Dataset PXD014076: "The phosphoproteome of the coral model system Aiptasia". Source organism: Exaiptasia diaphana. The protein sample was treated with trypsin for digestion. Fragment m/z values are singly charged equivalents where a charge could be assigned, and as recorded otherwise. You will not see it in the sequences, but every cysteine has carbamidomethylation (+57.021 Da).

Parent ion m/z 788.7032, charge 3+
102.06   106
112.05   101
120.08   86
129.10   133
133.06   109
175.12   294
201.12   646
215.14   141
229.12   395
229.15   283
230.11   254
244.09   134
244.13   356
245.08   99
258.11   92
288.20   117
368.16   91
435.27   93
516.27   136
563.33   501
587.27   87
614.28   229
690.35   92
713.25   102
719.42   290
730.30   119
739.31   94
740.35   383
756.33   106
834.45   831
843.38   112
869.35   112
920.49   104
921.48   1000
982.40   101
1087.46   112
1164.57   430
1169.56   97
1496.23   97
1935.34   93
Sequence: DLEQQTQEDIDQSN[Deamidated]GVQFIR
Reliability: 99%
Mods: deamidation on N14
Mass error: +0.0 ppm
Matched intensity: 68%
Organism: Exaiptasia diaphana
Neutral mass: 2363.088 Da
Residues whose order the peaks leave open: D1-L2, E3-Q5, T6-Q7, E8-D9, D11-Q12, G15-V16
Ions assigned:
102.06  immonium E
120.08  immonium F
175.12  y1+
201.12  a2+
229.12  b2+
230.11  QT internal
244.09  DQ internal
245.08  ED internal
258.11  EQ internal
288.20  y2+
435.27  y3+
516.27  y9-H2O++
563.33  y4+
614.28  b5+
719.42  y6+
834.45  y7+
843.38  b7+
921.48  y8+
1087.46  b9+
1164.57  y10+